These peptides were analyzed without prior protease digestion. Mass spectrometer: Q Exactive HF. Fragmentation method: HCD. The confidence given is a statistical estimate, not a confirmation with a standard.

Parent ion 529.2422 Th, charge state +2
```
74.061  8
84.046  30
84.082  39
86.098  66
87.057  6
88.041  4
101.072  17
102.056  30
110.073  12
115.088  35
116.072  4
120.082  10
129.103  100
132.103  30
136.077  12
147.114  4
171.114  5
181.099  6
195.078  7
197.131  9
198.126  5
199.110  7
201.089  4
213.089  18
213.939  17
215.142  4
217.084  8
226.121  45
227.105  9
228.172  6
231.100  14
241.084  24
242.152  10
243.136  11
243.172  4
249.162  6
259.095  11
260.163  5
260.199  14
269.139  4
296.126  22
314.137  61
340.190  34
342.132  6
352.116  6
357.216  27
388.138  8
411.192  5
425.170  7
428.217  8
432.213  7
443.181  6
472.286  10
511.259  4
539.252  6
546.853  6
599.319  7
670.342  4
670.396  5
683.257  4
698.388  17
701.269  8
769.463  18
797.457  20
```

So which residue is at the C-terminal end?
Leucine or isoleucine [L/I].

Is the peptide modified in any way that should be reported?
No.

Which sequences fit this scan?
EEEPTDPQL
Assignment confidence: 99%

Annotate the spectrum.
132.103: y1, 260.163: y2, 357.216: y3, 670.342: y6, 259.095: b2, 388.138: b3, 701.269: b6, 242.152: y2-H2O, 243.136: y2-NH3, 340.190: y3-NH3, 241.084: b2-H2O, 683.257: b6-H2O, 102.056: a1, 231.100: a2, 296.126: internal PTD-H2O, 314.137: internal PTD, 411.192: internal PTDP, 443.181: internal EPTD, 539.252: internal PTDPQ, 74.061: Imm-T, 84.046: Imm-E-H2O, 86.098: Imm-L/I, 88.041: Imm-D, 101.072: Imm-Q

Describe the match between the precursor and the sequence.
Computed m/z 529.2378, giving +8.2 ppm error.